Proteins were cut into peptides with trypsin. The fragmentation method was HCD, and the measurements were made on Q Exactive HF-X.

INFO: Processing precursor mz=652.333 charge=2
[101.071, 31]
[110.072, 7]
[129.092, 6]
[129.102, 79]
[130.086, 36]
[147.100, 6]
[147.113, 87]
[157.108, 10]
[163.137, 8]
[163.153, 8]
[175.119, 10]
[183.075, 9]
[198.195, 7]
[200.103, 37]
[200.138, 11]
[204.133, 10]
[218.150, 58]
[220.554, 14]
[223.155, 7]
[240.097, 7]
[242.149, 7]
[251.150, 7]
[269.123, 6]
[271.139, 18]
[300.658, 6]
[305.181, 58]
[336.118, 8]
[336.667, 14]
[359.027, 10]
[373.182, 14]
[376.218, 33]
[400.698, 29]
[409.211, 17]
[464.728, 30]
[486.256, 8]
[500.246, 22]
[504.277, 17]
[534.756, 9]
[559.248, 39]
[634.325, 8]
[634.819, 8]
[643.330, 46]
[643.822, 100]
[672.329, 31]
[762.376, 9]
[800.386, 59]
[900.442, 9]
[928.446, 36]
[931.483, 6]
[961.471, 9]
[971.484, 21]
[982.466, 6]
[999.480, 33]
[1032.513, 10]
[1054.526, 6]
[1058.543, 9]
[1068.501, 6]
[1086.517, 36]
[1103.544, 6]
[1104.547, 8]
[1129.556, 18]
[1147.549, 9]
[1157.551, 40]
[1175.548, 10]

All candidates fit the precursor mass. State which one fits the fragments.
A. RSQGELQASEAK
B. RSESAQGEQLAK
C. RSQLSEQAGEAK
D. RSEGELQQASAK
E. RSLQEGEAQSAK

It is D, RSEGELQQASAK. Matching b and y ions: 5 for A, 7 for B, 6 for C, 19 for D and 11 for E.

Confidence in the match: 99%
Fragment matches: imm(Q) at 101.071, y1-H2O+ at 129.102, y1-NH3+ at 130.086, y1+ at 147.113, int(QA) at 200.103, y2-H2O+ at 200.138, y2+ at 218.150, int(LQ) at 242.149, y3+ at 305.181, b6++ at 336.667, b3+ at 373.182, y4+ at 376.218, b7++ at 400.698, b8++ at 464.728, b9++ at 500.246, y5+ at 504.277, b10-H2O++ at 534.756, b5+ at 559.248, prec-H2O++ at 643.330, prec-NH3++ at 643.822, b6+ at 672.329, b7+ at 800.386, b8+ at 928.446, y9+ at 931.483, a9+ at 971.484, b9-NH3+ at 982.466, b9+ at 999.480, b10-H2O+ at 1068.501, b10+ at 1086.517, y11-H2O+ at 1129.556, y11+ at 1147.549, b11+ at 1157.551